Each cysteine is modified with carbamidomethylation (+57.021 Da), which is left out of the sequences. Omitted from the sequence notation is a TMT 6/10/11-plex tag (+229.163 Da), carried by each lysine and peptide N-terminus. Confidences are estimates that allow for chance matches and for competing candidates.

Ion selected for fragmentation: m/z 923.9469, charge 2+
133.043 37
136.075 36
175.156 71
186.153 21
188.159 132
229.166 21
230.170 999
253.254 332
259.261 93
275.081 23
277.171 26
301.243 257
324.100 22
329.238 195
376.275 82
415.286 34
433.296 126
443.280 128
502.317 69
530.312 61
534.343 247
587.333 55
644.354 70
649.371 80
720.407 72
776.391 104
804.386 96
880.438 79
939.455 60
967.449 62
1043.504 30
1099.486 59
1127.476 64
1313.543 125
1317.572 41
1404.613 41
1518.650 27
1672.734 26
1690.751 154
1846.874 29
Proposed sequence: VNSGGCYCADTGK
Posterior probability: 0.99
PTMs: only the fixed ones; Molecular formula: C70[13C]8H125N19[15N]2O26S2; Precursor mass error: +2.0 ppm; Backbone bonds with an ion: 12 of 12; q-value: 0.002; Protein: C1q domain-containing protein (MGAL_10B068460, A0A8B6BRR3); Protein positions: 129-141; Protein's organism: Mytilus galloprovincialis; Precursor neutral mass: 1845.879 Da; Order not shown by the fragments: none
Peak labels:
  133.043 imm(C(cam))
  136.075 imm(Y)
  230.170 intact tag
  275.081 internal GGC
  301.243 a1
  324.100 internal CY
  329.238 b1
  376.275 y1
  415.286 a2
  433.296 y2
  443.280 b2
  502.317 a3
  530.312 b3
  534.343 y3
  587.333 b4
  644.354 b5
  649.371 y4
  720.407 y5
  776.391 a6
  804.386 b6
  880.438 y6
  939.455 a7
  967.449 b7
  1043.504 y7
  1099.486 a8
  1127.476 b8
  1313.543 b10
  1317.572 y10
  1404.613 y11
  1518.650 y12
  1846.874 parent

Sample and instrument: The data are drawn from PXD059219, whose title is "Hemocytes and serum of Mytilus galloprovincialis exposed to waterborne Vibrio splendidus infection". Source species: Mytilus galloprovincialis. Protease: trypsin. Acquired on LTQ Orbitrap Elite.